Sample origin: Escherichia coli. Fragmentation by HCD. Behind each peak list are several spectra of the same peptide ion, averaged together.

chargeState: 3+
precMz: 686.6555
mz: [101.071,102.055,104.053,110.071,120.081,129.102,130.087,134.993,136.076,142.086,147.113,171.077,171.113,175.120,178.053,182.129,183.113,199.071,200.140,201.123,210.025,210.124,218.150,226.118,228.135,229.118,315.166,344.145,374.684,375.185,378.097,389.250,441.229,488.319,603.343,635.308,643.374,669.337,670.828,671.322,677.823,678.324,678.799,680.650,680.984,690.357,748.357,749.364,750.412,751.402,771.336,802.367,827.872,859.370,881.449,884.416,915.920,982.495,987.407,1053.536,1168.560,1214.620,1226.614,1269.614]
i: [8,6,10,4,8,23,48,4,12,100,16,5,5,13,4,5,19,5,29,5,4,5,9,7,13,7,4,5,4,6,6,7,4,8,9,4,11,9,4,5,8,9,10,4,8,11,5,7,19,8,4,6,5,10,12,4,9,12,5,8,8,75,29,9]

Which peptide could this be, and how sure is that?
QVIDDM[Oxidation]ATDATMFDVNKK
Certainty: firm

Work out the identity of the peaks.
a1 at 101.07, Imm-M at 104.05, Imm-F at 120.08, y1-H2O at 129.10, y1-NH3 at 130.09, y1 at 147.11, a2 at 200.14, b2-H2O at 210.12, b2 at 228.14, internal-IDD at 344.15, internal-DDM[Oxidation] at 378.10, y3 at 389.25, y7 2+ at 441.23, y4 at 488.32, y5 at 603.34, y11 2+ at 635.31, y12 2+ at 670.83, y12 2+ M+1 at 671.32, precursor-H2O 3+ at 680.65, precursor-NH3 3+ at 680.98, y6 at 750.41, b7-H2O at 771.34, y15 2+ at 859.37, y7 at 881.45, y16 2+ at 915.92, y8 at 982.50, b9-H2O at 987.41, y9 at 1053.54, y10 at 1168.56, y11 at 1269.61